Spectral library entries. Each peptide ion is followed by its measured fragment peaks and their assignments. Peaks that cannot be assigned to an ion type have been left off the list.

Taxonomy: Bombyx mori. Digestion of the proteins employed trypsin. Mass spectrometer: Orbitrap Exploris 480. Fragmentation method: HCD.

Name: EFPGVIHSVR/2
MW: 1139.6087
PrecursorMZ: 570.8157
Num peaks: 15
120.082 58 imm F
158.093 8 y_1-NH3
175.120 61 y_1
249.125 71 a_2
254.152 37 PGV internal
274.190 11 y_2
277.121 7 b_2
361.222 20 y_3
384.236 16 y_7 2+
432.759 89 y_8 2+
498.282 50 y_4
611.367 54 y_5
710.441 16 y_6
767.459 58 y_7
864.512 100 y_8
Reliability: confident

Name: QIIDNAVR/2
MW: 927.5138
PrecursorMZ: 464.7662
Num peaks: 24
101.072 15 a_1
112.088 3 imm R-NH3
158.094 6 y_1-NH3
175.120 39 y_1
214.157 41 a_2
224.141 22 b_2-H2O
225.125 3 b_2-NH3
242.152 6 b_2
257.164 5 y_2-NH3
274.190 6 y_2
301.117 6 DNA internal
337.226 3 b_3-H2O
343.164 3 IDN internal
345.227 10 y_3
442.245 5 y_4-NH3
452.256 4 b_4-H2O
455.763 21 parent-H2O 2+
459.271 49 y_4
556.283 3 y_5-H2O
557.269 9 y_5-NH3
574.298 77 y_5
637.335 5 b_6-H2O
687.384 100 y_6
800.471 7 y_7
Reliability: confident

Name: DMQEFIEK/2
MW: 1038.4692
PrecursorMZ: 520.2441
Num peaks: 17
120.082 68 imm F
129.103 43 y_1-H2O
130.087 29 y_1-NH3
147.114 44 y_1
219.081 100 a_2
229.066 8 b_2-H2O
247.077 10 b_2
258.147 38 y_2-H2O
276.157 31 y_2
375.138 6 b_3
389.243 21 y_3
390.206 6 EFI internal
536.313 21 y_4
665.356 20 y_5
775.405 13 y_6-H2O
776.388 36 y_6-NH3
793.413 24 y_6
Reliability: confident

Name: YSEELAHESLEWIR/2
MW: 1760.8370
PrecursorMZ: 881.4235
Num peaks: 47
158.094 6 y_1-NH3
159.093 21 imm W
175.120 58 y_1
199.073 6 SE-H2O internal
201.124 6 SL internal
209.105 5 AH internal
217.083 13 SE internal
223.109 13 a_2
233.094 12 b_2-H2O
251.104 16 b_2
259.095 14 EE internal
288.205 30 y_2
296.163 6 ELA-H2O internal
314.174 6 ELA internal
346.129 18 SEE internal
362.137 20 b_3-H2O
372.178 6 EEL internal
380.147 12 b_3
459.213 8 SEEL internal
474.287 20 y_3
491.183 6 b_4-H2O
509.192 25 b_4
535.279 29 y_8 2+
570.797 8 y_9 2+
594.279 9 a_5
603.335 10 y_4
622.275 6 b_5
627.339 9 y_10 2+
682.854 6 y_11-H2O 2+
691.862 7 y_11 2+
693.312 5 b_6
716.419 9 y_5
756.387 8 y_12 2+
799.895 13 y_13 2+
802.373 7 a_7
803.447 45 y_6
830.369 12 b_7
872.428 12 parent-H2O 2+
914.476 5 y_7-H2O
932.490 62 y_7
959.419 10 b_8
1069.550 100 y_8
1140.588 83 y_9
1253.676 30 y_10
1288.575 9 b_11
1382.707 11 y_11
1511.744 6 y_12
Reliability: probable

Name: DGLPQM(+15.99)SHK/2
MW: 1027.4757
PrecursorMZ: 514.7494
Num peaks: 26
110.072 24 imm H
129.103 33 y_1-H2O
130.087 15 y_1-NH3
145.062 5 a_2
147.114 29 y_1
173.057 18 b_2
258.147 13 a_3
266.163 4 y_2-H2O
284.174 7 y_2
286.144 7 b_3
340.183 20 y_6-CH4SO 2+
353.197 4 y_3-H2O
363.175 17 y_6-H2O 2+
371.207 7 y_3
372.181 68 y_6 2+
373.157 7 PQM(+15.99) internal
454.245 7 y_4-CH4SO
460.190 5 PQM(+15.99)S internal
518.243 9 y_4
597.249 11 PQM(+15.99)SH internal
628.293 3 y_5-H2O
646.306 12 y_5
679.358 73 y_6-CH4SO
725.343 5 y_6-H2O
726.325 3 y_6-NH3
743.355 100 y_6
Reliability: confident